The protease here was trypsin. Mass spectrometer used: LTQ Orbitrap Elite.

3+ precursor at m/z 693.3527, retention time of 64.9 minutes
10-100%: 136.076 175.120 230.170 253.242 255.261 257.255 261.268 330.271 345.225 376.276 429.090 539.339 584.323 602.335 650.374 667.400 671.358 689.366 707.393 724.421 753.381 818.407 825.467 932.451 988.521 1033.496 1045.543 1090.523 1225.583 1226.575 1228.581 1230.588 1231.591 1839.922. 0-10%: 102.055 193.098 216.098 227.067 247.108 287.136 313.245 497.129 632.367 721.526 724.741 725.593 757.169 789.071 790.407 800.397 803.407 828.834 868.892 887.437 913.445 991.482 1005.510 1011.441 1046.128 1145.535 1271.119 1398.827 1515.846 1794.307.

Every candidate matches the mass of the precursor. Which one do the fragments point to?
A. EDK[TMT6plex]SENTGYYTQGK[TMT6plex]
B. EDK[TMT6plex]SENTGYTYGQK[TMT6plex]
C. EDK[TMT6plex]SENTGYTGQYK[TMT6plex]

It is C, EDK[TMT6plex]SENTGYTGQYK[TMT6plex].

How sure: 99%
Fragment assignments: 539.339 y2 | 724.421 y4 | 230.170 whole tag | 136.076 Imm-Y | 376.276 y1 | 825.467 y5 | 1090.523 b8 | 689.366 b4 | 667.400 y3 | 818.407 b5 | 932.451 b6 | 707.393 y4-NH3 | 671.358 b4-H2O | 650.374 y3-NH3 | 602.335 b3 | 1045.543 y7 | 988.521 y6 | 1033.496 b7 | 584.323 b3-H2O | 1005.510 a7 | 102.055 a1 | 216.098 int NT | 800.397 b5-H2O | 227.067 b2-H2O | 287.136 int TGQ